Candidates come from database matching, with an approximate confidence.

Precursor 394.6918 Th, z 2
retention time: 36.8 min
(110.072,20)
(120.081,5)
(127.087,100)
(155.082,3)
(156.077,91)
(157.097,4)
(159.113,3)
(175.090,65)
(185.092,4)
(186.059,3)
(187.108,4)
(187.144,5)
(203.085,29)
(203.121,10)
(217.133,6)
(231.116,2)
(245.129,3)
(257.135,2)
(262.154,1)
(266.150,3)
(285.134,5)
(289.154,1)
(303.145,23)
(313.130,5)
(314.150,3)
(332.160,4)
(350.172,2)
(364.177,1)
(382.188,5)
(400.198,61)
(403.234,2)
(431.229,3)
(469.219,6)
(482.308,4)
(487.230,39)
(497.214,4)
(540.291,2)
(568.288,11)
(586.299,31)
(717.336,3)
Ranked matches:
1) AMVSPFH, probability 0.99
Error: +0.4 ppm
Intensity explained: 76%
Bond coverage: 6 of 6
Species: Homo sapiens
Measured neutral mass: 787.369 Da
Order not shown by the fragments: none
Identified fragments:
(110.072,20) (imm H)
(120.081,5) (imm F)
(127.087,100) (n/a)
(155.082,3) (n/a)
(156.077,91) (y1)
(157.097,4) (internal SP-CO)
(159.113,3) (internal VS-CO)
(175.090,65) (a2)
(185.092,4) (internal SP)
(186.059,3) (n/a)
(187.108,4) (internal VS)
(187.144,5) (n/a)
(203.085,29) (b2)
(203.121,10) (internal MV-CO)
(217.133,6) (internal PF-CO)
(231.116,2) (internal MV)
(245.129,3) (internal PF)
(257.135,2) (n/a)
(262.154,1) (n/a)
(266.150,3) (n/a)
(285.134,5) (y2-H2O)
(289.154,1) (n/a)
(303.145,23) (y2)
(313.130,5) (n/a)
(314.150,3) (internal SPF-H2O)
(332.160,4) (internal SPF)
(350.172,2) (y6-H2O++)
(364.177,1) (n/a)
(382.188,5) (y3-H2O)
(400.198,61) (y3)
(403.234,2) (n/a)
(431.229,3) (internal VSPF)
(469.219,6) (y4-H2O)
(482.308,4) (n/a)
(487.230,39) (y4)
(497.214,4) (n/a)
(540.291,2) (n/a)
(568.288,11) (y5-H2O)
(586.299,31) (y5)
(717.336,3) (y6)

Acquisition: The sample comes from Homo sapiens. Peptides were fragmented with HCD.